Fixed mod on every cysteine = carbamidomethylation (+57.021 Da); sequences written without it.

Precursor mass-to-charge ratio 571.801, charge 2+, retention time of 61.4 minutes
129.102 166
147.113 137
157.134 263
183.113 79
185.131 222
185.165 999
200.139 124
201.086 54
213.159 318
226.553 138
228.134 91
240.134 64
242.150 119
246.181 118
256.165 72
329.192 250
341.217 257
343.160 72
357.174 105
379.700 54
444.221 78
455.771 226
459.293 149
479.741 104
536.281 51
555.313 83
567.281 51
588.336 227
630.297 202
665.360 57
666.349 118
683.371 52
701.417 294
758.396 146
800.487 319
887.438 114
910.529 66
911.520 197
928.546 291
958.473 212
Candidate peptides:
- ALAEKWDGPR - high, 99%
Modified residues: none | Chemical formula: C51H79N15O15 | Intensity explained: 26% | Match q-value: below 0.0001 | Protein's organism: Fervidobacterium pennivorans | Precursor neutral mass: 1141.587 Da | Peptide ends: one end was not made by the enzyme | Residues the ladder does not order: G8-R10
Peak assignments:
- y_3+, 329.192
- y_4+, 444.221
- y_5+, 630.297
- y_6+, 758.396
- y_6++, 379.700
- y_7+, 887.438
- y_8+, 958.473
- y_8++, 479.741
- y_9++, 536.281
- b_2+, 185.131
- b_3+, 256.165
- a_2+, 157.134

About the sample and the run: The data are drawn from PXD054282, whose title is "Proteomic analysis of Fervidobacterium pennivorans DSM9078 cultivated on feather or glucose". The sample analysed here came from Fervidobacterium pennivorans DSM 9078. Conditions of this sample: strain: DSM 9078; genome: CP003260. Digest: trypsin. Spectrometer: Orbitrap Exploris 480.